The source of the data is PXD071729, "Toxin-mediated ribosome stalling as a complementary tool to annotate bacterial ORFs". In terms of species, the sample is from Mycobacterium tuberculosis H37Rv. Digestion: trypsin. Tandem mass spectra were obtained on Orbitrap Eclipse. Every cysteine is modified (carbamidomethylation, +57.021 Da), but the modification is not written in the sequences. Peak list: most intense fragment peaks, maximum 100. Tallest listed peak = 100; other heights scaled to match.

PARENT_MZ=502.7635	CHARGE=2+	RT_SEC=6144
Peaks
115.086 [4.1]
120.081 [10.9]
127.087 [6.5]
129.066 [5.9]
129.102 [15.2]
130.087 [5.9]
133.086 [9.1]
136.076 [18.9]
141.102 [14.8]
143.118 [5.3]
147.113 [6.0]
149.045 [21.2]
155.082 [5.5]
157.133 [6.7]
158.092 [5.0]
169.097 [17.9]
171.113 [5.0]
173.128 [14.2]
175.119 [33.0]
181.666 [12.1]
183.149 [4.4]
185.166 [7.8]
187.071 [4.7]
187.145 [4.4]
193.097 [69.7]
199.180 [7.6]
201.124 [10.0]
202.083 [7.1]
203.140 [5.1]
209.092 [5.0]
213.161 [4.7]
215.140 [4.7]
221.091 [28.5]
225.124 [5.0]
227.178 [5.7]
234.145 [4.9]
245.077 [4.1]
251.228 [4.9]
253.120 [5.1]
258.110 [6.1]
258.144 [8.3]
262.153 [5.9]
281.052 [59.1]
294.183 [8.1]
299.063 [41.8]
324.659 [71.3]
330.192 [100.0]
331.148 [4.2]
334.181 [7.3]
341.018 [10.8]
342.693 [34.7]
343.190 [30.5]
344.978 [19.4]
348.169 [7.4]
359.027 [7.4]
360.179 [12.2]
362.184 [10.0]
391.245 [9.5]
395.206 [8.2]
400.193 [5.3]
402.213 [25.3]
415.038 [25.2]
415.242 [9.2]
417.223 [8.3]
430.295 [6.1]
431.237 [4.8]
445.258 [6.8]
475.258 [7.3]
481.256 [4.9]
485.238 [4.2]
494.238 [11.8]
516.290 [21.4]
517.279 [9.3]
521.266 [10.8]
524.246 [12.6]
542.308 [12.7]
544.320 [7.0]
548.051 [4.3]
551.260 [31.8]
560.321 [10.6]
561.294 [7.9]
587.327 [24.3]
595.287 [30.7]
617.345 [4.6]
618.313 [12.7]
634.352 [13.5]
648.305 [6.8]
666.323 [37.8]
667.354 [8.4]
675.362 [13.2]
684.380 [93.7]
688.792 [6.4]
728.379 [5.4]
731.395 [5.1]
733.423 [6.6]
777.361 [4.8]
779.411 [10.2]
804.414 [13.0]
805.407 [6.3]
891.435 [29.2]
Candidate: ISEMIQQR (90%)
Formula: C41H73N13O14S | Calculated monoisotopic mass: 1003.5121 Da | Explained intensity: 8% | Source protein: Triple specificity protein phosphatase PtpB (ptpB, I6WXK4)
Fragment annotation: 175.119 = y1; 891.435 = y7; 173.128 = a2; 675.362 = y5; 201.124 = b2; 544.320 = y4; 158.092 = y1-NH3; 431.237 = y3
Likely also present: GYVPAVQNR [z=2] - 221.091 = b2; 417.223 = y3; 516.290 = y4; 587.327 = y5; 684.380 = y6